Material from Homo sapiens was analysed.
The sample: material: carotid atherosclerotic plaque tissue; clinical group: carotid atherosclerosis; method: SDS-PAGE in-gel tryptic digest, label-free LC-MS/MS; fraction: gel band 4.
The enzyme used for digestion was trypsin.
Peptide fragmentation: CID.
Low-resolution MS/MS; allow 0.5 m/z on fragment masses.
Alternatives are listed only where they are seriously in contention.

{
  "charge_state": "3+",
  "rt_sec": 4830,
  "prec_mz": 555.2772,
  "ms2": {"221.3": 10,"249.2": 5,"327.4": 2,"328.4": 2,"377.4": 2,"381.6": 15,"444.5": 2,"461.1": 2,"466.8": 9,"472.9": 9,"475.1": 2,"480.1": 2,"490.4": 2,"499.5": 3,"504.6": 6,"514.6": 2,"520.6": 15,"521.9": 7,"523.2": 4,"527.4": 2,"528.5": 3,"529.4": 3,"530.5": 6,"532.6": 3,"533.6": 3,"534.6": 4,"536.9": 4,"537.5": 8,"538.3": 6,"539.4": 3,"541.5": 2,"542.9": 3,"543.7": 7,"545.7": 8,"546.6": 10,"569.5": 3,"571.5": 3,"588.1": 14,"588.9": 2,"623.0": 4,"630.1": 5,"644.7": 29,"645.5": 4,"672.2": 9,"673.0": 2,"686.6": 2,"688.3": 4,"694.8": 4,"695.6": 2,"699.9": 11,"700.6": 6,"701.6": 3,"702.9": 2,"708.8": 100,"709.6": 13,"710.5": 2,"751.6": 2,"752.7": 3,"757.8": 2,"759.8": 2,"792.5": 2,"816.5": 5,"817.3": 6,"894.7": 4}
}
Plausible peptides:
1) TFQLDTAVDRPC[Propionamide]AR (likely)
Measured neutral mass: 1662.810 Da
Interpreted peaks:
221.3 a2
249.2 b2
472.9 y12³⁺
588.1 y10²⁺
644.7 y11²⁺
688.3 b6-H2O
708.8 y12²⁺